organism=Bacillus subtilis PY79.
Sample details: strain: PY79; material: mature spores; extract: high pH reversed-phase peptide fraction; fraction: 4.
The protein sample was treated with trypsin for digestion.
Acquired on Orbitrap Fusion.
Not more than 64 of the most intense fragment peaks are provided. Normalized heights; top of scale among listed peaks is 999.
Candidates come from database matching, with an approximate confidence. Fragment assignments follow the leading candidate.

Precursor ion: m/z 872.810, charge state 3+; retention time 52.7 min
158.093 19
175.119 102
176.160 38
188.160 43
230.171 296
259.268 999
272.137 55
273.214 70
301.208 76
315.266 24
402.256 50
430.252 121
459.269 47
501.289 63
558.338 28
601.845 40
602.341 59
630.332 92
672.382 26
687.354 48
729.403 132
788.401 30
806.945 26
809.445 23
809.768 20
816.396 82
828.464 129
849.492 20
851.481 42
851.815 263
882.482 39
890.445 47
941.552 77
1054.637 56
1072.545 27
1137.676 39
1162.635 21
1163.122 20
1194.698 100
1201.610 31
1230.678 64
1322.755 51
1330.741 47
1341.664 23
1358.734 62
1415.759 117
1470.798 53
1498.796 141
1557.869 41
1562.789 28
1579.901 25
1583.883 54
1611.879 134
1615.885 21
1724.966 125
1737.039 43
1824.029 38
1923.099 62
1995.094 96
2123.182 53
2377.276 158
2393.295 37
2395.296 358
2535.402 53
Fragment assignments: y1-17 at 158.093, y1 at 175.119, cleaved tag at 230.171, y2-17 at 272.137, a1 at 273.214, b1 at 301.208, a2 at 402.256, b2 at 430.252, y4 at 459.269, b3 at 501.289, y5 at 558.338, a4 at 602.341, b4 at 630.332, y6 at 672.382, b5 at 687.354, y7 at 729.403, a6 at 788.401, b6 at 816.396, y8 at 828.464, parent-64^3 at 851.481, y9 at 941.552, y10 at 1054.637, y11-64 at 1137.676, y12-64 at 1194.698, b8 at 1230.678, y13-64 at 1322.755, a9 at 1330.741, b9 at 1358.734, b10 at 1415.759, b11-64 at 1498.796, b11 at 1562.789, b12-64 at 1611.879, b13-64 at 1724.966, y15-64 at 1737.039, b14-64 at 1824.029, y17-64 at 1923.099, b16-64 at 1995.094, y19-64 at 2123.182
Proposed sequence: (tmt)-AEAEGEGK(tmt)QGM(ox)LLVGNVGINR (99%)
PTMs: a TMT 6/10/11-plex tag on the N-terminus, a TMT 6/10/11-plex tag on K8 and oxidation on M11
Explained intensity: 54%
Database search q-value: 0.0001
Source protein: Cell wall hydrolase CwlJ (cwlJ, P42249)
Location: 20-40
Precursor neutral mass: 2615.408 Da
Stretches of unproven order: G7-K8, G18-N20